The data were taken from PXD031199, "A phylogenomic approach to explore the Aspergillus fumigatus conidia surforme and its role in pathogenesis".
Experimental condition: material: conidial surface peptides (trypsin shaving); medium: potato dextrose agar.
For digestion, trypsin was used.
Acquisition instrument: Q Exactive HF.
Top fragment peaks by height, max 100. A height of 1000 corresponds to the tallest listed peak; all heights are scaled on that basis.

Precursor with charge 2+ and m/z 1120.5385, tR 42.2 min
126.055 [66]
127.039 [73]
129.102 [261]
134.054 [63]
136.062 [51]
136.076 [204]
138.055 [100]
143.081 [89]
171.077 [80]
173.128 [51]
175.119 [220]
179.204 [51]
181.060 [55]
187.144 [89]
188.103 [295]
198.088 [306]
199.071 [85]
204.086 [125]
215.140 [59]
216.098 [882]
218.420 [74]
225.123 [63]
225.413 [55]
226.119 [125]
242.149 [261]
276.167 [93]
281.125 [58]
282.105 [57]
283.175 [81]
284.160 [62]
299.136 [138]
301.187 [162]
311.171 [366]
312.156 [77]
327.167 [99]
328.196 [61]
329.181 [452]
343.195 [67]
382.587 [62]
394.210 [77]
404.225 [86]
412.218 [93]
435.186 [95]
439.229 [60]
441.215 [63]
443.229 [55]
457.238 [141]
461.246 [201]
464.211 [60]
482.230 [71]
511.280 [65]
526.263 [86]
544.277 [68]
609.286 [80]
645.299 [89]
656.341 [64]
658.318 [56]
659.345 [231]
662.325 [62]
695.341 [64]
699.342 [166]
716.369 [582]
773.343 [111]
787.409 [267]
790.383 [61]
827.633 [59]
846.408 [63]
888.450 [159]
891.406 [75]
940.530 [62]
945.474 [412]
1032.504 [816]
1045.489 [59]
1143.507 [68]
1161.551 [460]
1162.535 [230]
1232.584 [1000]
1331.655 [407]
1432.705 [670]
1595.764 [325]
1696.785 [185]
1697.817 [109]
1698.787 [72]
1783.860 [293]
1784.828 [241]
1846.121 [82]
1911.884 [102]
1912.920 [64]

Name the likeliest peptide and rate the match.
NTLQSTYTVAESGTAGPTGGATR, 0.99

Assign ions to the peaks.
136.076: immonium Y
175.119: y1
187.144: int. TL-CO
188.103: a2
198.088: b2-H2O
199.071: b2-NH3
215.140: int. TL
216.098: b2
226.119: int. AGP
242.149: int. LQ
276.167: y2
301.187: a3
311.171: b3-H2O
312.156: b3-NH3
327.167: int. TAGP
329.181: b3
343.195: int. TLQ
404.225: y4
439.229: b4-H2O
443.229: y5-H2O
457.238: b4
461.246: y5
526.263: b5-H2O
544.277: b5
659.345: y7
699.342: y8-NH3
716.369: y8
787.409: y9
790.383: b7-H2O
888.450: y10
945.474: y11
1032.504: y12
1161.551: y13
1232.584: y14
1331.655: y15
1432.705: y16
1595.764: y17
1783.860: y19
1911.884: y20